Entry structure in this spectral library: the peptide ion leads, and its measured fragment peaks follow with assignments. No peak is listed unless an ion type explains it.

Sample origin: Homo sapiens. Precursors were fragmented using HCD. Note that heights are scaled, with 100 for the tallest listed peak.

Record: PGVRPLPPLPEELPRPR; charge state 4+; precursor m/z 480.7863
(175.12, 5) (y1)
(183.15, 19) (internal PL-CO)
(199.11, 10) (internal PE-CO)
(211.15, 12) (internal PL)
(227.10, 12) (internal PE)
(254.16, 12) (b5++)
(272.17, 8) (y2)
(310.70, 18) (b6++)
(319.71, 14) (y5++)
(356.15, 15) (internal PEE)
(359.23, 56) (b7++)
(384.23, 13) (y6++)
(407.75, 10) (b8++)
(410.25, 10) (b4)
(469.23, 5) (internal LPEE)
(488.77, 6) (y8-NH3++)
(497.28, 100) (y8++)
(507.31, 13) (b5)
(508.30, 14) (y4-NH3)
(525.33, 16) (y4)
(553.82, 7) (y9++)
(592.40, 32) (a6)
(602.35, 33) (y10++)
(608.36, 5) (y16+++)
(620.39, 75) (b6)
(638.41, 7) (y5)
(650.88, 5) (y11++)
(750.43, 6) (y6-NH3)
(767.45, 5) (y6)
(993.55, 10) (y8)
Conf.: very high, 99%

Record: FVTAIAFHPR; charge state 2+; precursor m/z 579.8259
(110.07, 8) (immonium H)
(120.08, 90) (immonium F)
(145.10, 10) (internal TA-CO)
(157.13, 9) (internal AI-CO)
(173.09, 12) (internal TA)
(175.12, 16) (y1)
(183.11, 4) (internal VT-H2O)
(185.13, 6) (internal AI)
(201.12, 7) (internal VT)
(219.15, 92) (a2)
(247.15, 32) (b2)
(255.15, 8) (y2-NH3)
(272.17, 40) (y2)
(285.13, 3) (internal FH)
(286.18, 8) (internal TAI)
(314.17, 3) (y5++)
(330.18, 23) (b3-H2O)
(348.19, 13) (b3)
(356.17, 10) (internal AFH)
(370.72, 4) (y6++)
(392.20, 4) (y3-NH3)
(401.22, 17) (b4-H2O)
(409.23, 19) (y3)
(419.23, 6) (b4)
(469.26, 4) (internal IAFH)
(556.30, 49) (y4)
(610.31, 4) (y5-NH3)
(627.34, 100) (y5)
(723.40, 3) (y6-NH3)
(740.42, 57) (y6)
(811.46, 31) (y7)
(895.49, 4) (y8-NH3)
(912.51, 89) (y8)
Conf.: very high, 99%

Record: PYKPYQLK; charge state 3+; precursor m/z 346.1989
(129.10, 100) (y1-H2O)
(130.09, 17) (y1-NH3)
(136.08, 24) (immonium Y)
(147.11, 13) (y1)
(233.13, 18) (a2)
(260.20, 7) (y2)
(261.12, 10) (b2)
(388.26, 4) (y3)
(389.18, 16) (internal PYQ)
(470.27, 7) (y7++)
(470.77, 8) (y7++ isotope)
(502.27, 10) (internal PYQL)
(551.32, 4) (y4)
(648.37, 92) (y5)
Conf.: very high, 99%

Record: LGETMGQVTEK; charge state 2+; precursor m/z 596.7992
(129.10, 18) (y1-H2O)
(130.09, 14) (y1-NH3)
(143.12, 9) (a2)
(147.11, 21) (y1)
(171.11, 39) (b2)
(187.07, 10) (internal GE)
(213.09, 4) (internal ET-H2O)
(231.10, 9) (internal ET)
(270.11, 5) (internal GET-H2O)
(276.16, 8) (y2)
(288.12, 15) (internal GET)
(300.16, 17) (b3)
(377.20, 34) (y3)
(383.19, 8) (b4-H2O)
(401.20, 12) (b4)
(476.27, 18) (y4)
(531.25, 12) (y10-H2O++)
(587.79, 4) (prec-H2O++)
(604.33, 5) (y5)
(661.35, 100) (y6)
(792.39, 62) (y7)
(893.44, 65) (y8)
(1022.49, 15) (y9)
(1061.49, 11) (y10-H2O)
(1079.51, 54) (y10)
Conf.: very high, 99%